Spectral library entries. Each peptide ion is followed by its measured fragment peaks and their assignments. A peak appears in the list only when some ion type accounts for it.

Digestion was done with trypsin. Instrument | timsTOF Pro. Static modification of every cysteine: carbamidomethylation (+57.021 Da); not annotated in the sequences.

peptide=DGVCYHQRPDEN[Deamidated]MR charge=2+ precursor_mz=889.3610
306.157 = 100 [y2]
592.264 = 22 [y9²⁺]
762.294 = 13 [y6]
823.335 = 11 [y13-NH3²⁺]
831.853 = 31 [y13²⁺]
860.327 = 12 [b7]
880.355 = 18 [p-H2O²⁺]
880.849 = 37 [p-NH3²⁺]
1016.426 = 15 [b8]
1228.515 = 9 [b10]
Confidence: 98%

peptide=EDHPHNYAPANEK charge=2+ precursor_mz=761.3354
382.131 = 75 [b3]
479.181 = 11 [b4]
540.277 = 20 [y5-H2O]
558.282 = 78 [y5]
570.769 = 26 [y10²⁺]
629.321 = 21 [y6]
639.298 = 100 [y11²⁺]
713.257 = 22 [b6-NH3]
730.284 = 3 [b6]
752.333 = 25 [p-H2O²⁺]
752.822 = 32 [p-NH3²⁺]
752.841 = 31 [p-H2O²⁺ iso1]
906.430 = 13 [y8]
964.387 = 36 [b8]
1043.414 = 21 [b9-H2O]
1140.539 = 16 [y10]
Confidence: 98%